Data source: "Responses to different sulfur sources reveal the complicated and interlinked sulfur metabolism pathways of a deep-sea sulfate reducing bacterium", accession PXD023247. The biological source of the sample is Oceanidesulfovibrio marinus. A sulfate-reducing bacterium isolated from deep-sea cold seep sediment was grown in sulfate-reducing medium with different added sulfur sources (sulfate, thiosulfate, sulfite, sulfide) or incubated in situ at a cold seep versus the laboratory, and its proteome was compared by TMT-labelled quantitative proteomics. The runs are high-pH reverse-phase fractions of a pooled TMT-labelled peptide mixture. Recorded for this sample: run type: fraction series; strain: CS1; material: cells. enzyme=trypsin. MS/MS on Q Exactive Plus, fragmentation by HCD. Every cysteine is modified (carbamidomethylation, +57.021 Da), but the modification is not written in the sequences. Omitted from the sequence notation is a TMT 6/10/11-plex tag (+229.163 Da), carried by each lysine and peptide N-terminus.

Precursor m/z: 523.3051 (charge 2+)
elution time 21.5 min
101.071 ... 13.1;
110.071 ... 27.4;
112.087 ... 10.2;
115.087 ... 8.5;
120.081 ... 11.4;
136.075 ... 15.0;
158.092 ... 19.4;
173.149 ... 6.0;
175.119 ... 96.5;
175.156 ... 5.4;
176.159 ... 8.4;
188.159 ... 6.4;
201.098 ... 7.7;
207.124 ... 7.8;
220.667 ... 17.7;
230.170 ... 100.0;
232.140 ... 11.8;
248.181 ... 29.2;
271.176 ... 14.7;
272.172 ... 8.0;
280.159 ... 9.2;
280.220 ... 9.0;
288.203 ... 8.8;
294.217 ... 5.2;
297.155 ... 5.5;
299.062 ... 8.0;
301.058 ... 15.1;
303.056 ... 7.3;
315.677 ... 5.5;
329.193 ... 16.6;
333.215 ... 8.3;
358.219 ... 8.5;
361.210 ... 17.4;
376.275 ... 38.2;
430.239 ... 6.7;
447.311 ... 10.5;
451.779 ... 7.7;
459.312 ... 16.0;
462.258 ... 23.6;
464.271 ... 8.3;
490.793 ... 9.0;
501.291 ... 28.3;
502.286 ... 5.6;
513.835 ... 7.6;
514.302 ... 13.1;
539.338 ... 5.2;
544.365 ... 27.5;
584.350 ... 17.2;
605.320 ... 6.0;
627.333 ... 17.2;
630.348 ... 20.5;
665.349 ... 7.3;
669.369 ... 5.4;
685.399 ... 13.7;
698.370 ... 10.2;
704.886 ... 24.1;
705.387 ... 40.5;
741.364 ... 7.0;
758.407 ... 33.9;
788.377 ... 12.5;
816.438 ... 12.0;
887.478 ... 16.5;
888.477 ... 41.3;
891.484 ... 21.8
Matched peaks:
mz,ion
175.119,y1+ +R
288.203,y2+ +I
584.350,y5+ +PAQ
685.399,y6+ +T
361.210,b1+ +M
462.258,b2+ +T
630.348,b4+ +PA
758.407,b5+ +Q
158.092,y1-NH3+
271.176,y2-NH3+
333.215,a1+
514.302,precursor-H2O++
297.155,PAQ internal
101.071,immonium Q
112.087,immonium R-NH3
230.170,cleaved tag
Sequences that fit:
  MTPAQIR [95%]
Chemical formula: C42[13C]4H81N12[15N]O12S
Monoisotopic mass: 1044.5953 Da
Precursor error: +0.3 ppm
Intensity explained: 39%
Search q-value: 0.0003
Taxon: Oceanidesulfovibrio marinus
Measured neutral mass: 1044.596 Da
Order not shown by the fragments: P3-A4